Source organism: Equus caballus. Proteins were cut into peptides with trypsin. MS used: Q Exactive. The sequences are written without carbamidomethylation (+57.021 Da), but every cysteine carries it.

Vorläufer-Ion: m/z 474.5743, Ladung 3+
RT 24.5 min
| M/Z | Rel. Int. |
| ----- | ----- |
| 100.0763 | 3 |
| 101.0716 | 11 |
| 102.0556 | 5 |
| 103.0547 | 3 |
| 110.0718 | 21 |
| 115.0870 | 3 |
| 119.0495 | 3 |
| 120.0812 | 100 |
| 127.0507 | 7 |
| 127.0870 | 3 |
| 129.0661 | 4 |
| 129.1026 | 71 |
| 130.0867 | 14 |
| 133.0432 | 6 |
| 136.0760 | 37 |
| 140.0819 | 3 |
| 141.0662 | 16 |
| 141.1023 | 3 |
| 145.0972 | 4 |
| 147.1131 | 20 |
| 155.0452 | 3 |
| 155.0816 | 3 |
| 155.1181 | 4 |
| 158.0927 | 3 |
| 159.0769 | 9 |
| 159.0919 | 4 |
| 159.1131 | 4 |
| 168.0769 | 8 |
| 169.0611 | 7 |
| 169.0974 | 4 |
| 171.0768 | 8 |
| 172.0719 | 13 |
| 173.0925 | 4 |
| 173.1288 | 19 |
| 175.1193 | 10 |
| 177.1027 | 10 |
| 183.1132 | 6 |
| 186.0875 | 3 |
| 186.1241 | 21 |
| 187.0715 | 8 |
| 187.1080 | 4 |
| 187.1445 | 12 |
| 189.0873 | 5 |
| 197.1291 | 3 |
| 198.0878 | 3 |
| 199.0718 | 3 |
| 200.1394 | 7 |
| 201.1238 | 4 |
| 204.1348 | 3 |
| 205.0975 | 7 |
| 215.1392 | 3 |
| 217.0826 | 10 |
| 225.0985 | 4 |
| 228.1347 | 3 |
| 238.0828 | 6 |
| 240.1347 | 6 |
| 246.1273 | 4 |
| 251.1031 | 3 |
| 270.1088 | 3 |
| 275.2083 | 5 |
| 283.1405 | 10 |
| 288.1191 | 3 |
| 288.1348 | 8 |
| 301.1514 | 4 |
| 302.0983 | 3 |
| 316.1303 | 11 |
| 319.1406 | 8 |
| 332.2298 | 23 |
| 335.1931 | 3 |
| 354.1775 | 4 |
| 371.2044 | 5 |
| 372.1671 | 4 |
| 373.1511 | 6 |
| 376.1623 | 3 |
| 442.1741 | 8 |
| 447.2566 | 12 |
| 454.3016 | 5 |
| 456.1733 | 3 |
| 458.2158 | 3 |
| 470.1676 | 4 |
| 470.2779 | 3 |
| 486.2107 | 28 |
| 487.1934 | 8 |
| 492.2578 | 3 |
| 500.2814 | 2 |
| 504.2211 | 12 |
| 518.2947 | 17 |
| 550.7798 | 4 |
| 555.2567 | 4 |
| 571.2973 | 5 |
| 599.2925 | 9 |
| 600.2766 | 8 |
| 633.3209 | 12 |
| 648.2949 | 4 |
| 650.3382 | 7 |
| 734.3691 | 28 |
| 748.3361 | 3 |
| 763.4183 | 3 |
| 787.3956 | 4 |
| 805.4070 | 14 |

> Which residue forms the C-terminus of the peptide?
Lysine, K.

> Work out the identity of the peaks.
147.1131  y1 +K
275.2083  y2 +K
332.2298  y3 +G
447.2566  y4 +D
518.2947  y5 +A
633.3209  y6 +N[Deamidated]
734.3691  y7 +T
805.4070  y8 +A
186.0875  b2 +QG
504.2211  b5 +FGN
129.1026  y1-H2O
130.0867  y1-NH3
500.2814  y5-H2O
787.3956  y8-H2O
168.0769  b2-H2O
169.0611  b2-NH3
316.1303  b3-NH3
372.1671  b4-H2O
373.1511  b4-NH3
486.2107  b5-H2O
487.1934  b5-NH3
599.2925  b6-H2O
600.2766  b6-NH3
101.0716  a1
158.0927  a2
145.0972  int. AT-CO
155.0816  int. AT-H2O
159.0769  int. N[Deamidated]A-CO
172.0719  int. GN
173.0925  int. AT
177.1027  int. GF-CO
186.1241  int. GK
187.0715  int. N[Deamidated]A
189.0873  int. TN[Deamidated]-CO
199.0718  int. TN[Deamidated]-H2O
200.1394  int. NI-CO
205.0975  int. GF
217.0826  int. TN[Deamidated]
228.1347  int. NI
270.1088  int. ATN[Deamidated]-H2O
288.1191  int. ATN[Deamidated]
301.1514  int. DGK
302.0983  int. N[Deamidated]AD
319.1406  int. FGN
376.1623  int. GFGN
120.0812  imm. F

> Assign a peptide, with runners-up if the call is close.
1) QGFGNIATN[Deamidated]ADGKK	99%

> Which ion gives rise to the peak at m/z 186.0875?
The ion observed at m/z 186.0875 is b2. It represents the first 2 residues (QG), charge 1+.